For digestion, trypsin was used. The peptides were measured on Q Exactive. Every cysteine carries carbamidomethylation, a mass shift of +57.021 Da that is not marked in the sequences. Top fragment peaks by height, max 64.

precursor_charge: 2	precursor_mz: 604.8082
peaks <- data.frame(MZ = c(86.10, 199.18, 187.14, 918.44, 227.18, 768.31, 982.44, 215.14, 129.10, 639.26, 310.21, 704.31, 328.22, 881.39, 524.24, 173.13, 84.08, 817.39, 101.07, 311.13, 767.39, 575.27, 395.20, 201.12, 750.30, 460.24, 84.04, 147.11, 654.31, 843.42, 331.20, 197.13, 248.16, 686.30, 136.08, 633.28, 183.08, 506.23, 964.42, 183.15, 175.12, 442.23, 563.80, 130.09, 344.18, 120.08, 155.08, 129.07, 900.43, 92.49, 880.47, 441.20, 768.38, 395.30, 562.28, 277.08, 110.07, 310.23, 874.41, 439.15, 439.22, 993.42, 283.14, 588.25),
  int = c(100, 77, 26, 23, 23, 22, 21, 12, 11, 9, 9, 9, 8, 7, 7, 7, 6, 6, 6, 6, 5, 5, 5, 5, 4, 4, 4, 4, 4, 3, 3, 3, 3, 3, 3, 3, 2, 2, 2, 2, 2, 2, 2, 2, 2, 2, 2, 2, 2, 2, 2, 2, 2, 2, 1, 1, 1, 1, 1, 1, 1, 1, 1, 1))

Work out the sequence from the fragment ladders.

The neutral mass calculated from the precursor m/z 604.8082 and charge 2+ is 1207.602 Da.

y series, read from the C-terminus, starting from water plus a proton (19.018):
y1 147.11: +128.09 = K
y2 248.16: +101.05 = T
y3 395.20: +147.04 = M(+15.99)
y4 524.24: +129.04 = E
y5 639.26: +115.02 = D
y6 768.31: +129.05 = E
y7 881.39: +113.08 = L/I
y8 982.44: +101.05 = T
MH+ exceeds the last y ion by 226.17, corresponding to a mass that would fit L/I + L/I

b ladder from the N-terminus, baseline proton = 1.007:
b2 227.18: +226.17 = a mass that would fit L/I + L/I
b3 328.22: +101.04 = T

Partial sequence: (226.17 Da)TLEDEM[+15.9949]TK. L = Leu or Ile.

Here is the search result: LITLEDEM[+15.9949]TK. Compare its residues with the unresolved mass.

226.17: LI, 226.168 by calculation
Peptide mass: 1207.601 Da (calculated).

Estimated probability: 99%
Ions assigned: 86.10 immonium L/I; 199.18 a2; 187.14 IT-CO internal; 918.44 y8-CH4SO; 227.18 b2; 768.31 y6; 982.44 y8; 215.14 IT internal; 129.10 y1-H2O; 639.26 y5; 310.21 b3-H2O; 704.31 y6-CH4SO; 328.22 b3; 881.39 y7; 524.24 y4; 84.08 immonium K-NH3; 817.39 y7-CH4SO; 575.27 y5-CH4SO; 395.20 y3; 750.30 y6-H2O; 460.24 y4-CH4SO; 84.04 immonium E-H2O; 147.11 y1; 331.20 y3-CH4SO; 197.13 IT-H2O internal; 248.16 y2; 506.23 y4-H2O; 964.42 y8-H2O; 130.09 y1-NH3; 344.18 TLE internal; 441.20 y7++; 277.08 EM[+15.9949] internal